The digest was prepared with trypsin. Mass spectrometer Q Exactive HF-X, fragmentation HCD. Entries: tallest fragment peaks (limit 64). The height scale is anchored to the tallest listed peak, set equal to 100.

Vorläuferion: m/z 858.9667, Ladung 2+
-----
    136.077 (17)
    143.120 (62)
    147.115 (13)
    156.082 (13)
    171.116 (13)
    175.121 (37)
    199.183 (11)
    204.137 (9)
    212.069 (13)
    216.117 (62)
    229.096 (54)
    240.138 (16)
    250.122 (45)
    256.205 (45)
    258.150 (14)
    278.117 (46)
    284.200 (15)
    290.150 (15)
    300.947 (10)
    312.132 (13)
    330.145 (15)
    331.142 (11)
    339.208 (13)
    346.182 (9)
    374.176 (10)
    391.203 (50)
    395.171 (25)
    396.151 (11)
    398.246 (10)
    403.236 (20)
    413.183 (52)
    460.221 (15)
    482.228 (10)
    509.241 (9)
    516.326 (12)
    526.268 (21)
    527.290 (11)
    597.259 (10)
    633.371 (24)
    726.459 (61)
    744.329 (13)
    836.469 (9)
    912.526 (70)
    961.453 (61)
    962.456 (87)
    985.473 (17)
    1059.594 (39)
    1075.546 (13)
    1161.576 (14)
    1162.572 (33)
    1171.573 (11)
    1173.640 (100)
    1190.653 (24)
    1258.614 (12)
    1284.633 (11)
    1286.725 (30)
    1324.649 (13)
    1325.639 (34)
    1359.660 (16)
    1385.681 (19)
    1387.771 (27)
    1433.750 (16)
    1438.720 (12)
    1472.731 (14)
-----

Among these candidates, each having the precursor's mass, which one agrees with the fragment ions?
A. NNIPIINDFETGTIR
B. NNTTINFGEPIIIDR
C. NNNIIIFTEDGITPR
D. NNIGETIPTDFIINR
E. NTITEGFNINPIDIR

Answer: B
Matched b and y fragment ions: 2 for A, 11 for B, 2 for C, 2 for D and 2 for E.

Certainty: 90%
Peak labels: {"175.121": "y_1", "290.150": "y_2", "403.236": "y_3", "726.459": "y_6", "912.526": "y_8", "1059.594": "y_9", "1173.640": "y_10", "1286.725": "y_11", "1387.771": "y_12", "229.096": "b_2", "330.145": "b_3", "212.069": "b_2-NH3", "312.132": "b_3-H2O", "413.183": "b_4-H2O", "526.268": "b_5-H2O"}